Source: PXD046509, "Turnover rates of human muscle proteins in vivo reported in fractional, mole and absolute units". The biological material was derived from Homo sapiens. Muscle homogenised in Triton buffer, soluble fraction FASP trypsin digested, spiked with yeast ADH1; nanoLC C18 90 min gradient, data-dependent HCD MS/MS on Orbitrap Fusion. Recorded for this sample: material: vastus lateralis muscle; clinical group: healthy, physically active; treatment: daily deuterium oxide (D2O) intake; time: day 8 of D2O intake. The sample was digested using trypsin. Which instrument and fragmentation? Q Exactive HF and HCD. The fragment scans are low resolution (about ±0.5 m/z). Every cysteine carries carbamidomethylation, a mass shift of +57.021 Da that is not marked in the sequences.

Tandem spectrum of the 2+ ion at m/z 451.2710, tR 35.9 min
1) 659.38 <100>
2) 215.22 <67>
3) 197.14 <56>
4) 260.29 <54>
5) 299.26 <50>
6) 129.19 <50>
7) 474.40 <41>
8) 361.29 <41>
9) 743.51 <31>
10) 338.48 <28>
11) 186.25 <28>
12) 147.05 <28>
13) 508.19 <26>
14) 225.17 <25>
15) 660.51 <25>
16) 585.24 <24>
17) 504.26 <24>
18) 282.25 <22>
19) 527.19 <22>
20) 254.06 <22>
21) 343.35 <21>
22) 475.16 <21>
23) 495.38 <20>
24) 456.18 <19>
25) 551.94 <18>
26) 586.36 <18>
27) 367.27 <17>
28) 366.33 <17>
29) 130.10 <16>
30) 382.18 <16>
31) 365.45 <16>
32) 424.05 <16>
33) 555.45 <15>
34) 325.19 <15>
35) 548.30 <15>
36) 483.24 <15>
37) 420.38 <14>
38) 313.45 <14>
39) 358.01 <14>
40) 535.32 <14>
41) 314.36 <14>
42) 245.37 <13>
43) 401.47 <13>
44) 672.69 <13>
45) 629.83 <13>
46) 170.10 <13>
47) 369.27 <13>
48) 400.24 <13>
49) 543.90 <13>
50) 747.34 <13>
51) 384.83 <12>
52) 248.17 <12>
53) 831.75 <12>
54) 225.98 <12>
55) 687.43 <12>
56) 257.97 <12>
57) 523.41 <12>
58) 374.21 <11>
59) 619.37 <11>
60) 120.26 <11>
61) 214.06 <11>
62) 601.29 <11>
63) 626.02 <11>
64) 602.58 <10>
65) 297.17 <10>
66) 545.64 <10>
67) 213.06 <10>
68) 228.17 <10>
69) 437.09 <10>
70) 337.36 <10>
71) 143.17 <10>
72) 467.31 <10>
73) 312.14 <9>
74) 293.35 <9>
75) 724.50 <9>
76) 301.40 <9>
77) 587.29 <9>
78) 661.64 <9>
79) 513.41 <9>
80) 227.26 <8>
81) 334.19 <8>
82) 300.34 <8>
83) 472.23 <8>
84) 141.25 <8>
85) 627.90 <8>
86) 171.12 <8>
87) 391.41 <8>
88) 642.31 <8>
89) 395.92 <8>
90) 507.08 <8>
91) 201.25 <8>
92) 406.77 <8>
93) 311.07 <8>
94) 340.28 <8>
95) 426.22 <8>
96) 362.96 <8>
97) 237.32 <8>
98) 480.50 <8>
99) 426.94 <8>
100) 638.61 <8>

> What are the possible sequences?
EIGQITLK
P(correct): 99%

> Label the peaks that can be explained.
147.05	y1
260.29	y2
361.29	y3
474.40	y4
602.58	y5
659.38	y6
642.31	b6
129.19	y1-H2O
225.17	b2-H2O
282.25	b3-H2O
215.22	a2
660.51	y6 iso1

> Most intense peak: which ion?
m/z 659.38, ion y6, the last 6 residues (GQITLK), charge 1+.